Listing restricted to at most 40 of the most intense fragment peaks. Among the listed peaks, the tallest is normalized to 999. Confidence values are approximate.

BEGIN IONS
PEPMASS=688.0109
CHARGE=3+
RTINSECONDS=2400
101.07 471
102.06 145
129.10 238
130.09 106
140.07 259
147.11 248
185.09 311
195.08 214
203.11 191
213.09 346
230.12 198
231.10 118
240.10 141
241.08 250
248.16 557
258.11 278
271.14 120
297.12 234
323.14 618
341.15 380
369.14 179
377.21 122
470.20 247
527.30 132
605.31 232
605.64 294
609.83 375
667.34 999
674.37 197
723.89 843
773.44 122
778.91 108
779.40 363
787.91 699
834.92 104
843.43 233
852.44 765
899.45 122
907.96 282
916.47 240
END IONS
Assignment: ETQEQIDTVRENLEETK (99%)
Modifications: none | Chemical formula: C84H140N24O36 | Monoisotopic mass: 2060.9862 Da | Intensity explained: 72% | Backbone bonds with an ion: 9 of 16 | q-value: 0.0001 | Protein match: CAP-Gly protein (RAK27_13375, A0AAW9K871) | Neutral mass: 2061.011 Da | Residues the ladder does not order: E1-T2, T8-E14
Fragment assignments:
Q immonium	101.07
a1	102.06
y1-H2O	129.10
y1-NH3	130.09
y1	147.11
a2	203.11
b2-H2O	213.09
int(TQ)	230.12
b2	231.10
int(QE-H2O)	240.10
y2	248.16
int(QE)	258.11
b3-H2O	341.15
y3	377.21
b4-H2O	470.20
y10++	609.83
y11++	667.34
y12++	723.89
y13-H2O++	778.91
y13-NH3++	779.40
y13++	787.91
y14-H2O++	843.43
y14++	852.44
y15-NH3++	907.96
y15++	916.47

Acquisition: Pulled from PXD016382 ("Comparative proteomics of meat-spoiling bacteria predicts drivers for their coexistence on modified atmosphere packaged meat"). Protease used: trypsin. The spectra come from Q Exactive HF-X, and fragmentation was by HCD.